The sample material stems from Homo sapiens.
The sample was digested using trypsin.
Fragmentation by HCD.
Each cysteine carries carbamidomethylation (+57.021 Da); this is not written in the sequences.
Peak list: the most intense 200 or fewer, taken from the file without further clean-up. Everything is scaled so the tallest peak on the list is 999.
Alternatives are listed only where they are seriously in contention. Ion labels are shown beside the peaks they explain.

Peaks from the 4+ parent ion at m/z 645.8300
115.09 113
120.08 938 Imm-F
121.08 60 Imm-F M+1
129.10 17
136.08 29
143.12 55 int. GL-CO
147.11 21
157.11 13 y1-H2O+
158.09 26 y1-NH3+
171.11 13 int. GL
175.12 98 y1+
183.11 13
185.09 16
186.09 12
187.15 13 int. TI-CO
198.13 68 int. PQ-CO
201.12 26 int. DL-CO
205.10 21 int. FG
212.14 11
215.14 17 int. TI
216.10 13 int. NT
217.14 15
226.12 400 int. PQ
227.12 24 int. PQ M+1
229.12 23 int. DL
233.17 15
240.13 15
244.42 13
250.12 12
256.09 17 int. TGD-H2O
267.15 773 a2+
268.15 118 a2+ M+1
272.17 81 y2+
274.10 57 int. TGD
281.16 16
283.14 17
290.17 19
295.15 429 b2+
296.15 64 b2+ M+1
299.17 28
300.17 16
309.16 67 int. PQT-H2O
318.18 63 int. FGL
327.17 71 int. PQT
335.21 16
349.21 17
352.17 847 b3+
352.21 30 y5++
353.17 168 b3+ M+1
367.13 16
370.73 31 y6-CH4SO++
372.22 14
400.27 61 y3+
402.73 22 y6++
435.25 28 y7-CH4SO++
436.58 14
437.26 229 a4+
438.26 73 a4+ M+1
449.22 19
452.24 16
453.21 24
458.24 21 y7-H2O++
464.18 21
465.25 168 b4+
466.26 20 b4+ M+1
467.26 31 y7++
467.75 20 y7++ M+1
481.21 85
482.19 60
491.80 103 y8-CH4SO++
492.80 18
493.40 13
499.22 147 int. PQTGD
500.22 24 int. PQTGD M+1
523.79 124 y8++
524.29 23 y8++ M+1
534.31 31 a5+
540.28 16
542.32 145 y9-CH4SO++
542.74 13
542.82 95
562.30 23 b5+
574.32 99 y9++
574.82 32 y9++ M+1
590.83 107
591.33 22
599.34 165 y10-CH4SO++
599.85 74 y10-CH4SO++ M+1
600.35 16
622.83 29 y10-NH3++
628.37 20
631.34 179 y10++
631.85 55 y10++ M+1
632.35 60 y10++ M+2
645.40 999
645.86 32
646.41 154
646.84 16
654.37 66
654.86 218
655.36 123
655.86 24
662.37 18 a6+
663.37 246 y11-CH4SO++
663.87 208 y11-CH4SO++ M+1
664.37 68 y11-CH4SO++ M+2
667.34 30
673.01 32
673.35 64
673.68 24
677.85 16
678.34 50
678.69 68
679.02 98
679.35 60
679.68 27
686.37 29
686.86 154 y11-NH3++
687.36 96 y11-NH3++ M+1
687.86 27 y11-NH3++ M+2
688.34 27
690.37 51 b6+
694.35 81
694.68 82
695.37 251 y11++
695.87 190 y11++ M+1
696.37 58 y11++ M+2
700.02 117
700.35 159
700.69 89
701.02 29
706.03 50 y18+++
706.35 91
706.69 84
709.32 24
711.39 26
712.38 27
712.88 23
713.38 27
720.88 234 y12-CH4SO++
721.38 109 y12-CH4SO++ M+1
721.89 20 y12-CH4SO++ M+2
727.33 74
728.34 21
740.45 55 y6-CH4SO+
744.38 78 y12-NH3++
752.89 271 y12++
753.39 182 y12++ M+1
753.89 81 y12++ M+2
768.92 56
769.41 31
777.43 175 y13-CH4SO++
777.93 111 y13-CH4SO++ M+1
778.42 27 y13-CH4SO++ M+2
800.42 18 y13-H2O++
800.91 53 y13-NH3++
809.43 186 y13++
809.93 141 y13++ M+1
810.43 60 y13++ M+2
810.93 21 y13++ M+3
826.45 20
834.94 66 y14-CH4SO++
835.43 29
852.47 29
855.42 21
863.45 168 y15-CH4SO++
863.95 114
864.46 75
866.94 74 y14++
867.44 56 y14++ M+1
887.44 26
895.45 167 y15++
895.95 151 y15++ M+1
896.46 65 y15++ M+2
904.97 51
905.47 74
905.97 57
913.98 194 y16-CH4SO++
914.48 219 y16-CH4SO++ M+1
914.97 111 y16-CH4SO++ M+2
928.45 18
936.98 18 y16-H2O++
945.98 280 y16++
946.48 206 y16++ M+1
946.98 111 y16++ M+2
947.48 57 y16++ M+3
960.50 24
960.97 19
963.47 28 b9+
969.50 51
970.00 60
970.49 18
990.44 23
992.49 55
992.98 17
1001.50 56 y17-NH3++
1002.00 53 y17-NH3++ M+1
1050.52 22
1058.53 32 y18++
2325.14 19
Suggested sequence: FFGLPQTGDLDQNTIETM(ox)RKPR
Estimated probability: 99%
Modifications: oxidation on M18; Formula: C112H178N32O36S; Precursor mass error: +4.1 ppm; Backbone bonds with an ion: 19 of 21; Source protein: 72 kDa type IV collagenase (MMP2, P08253); Position in protein: 80-101; Taxon: Homo sapiens; Order not fixed by the main ion series: M18-R19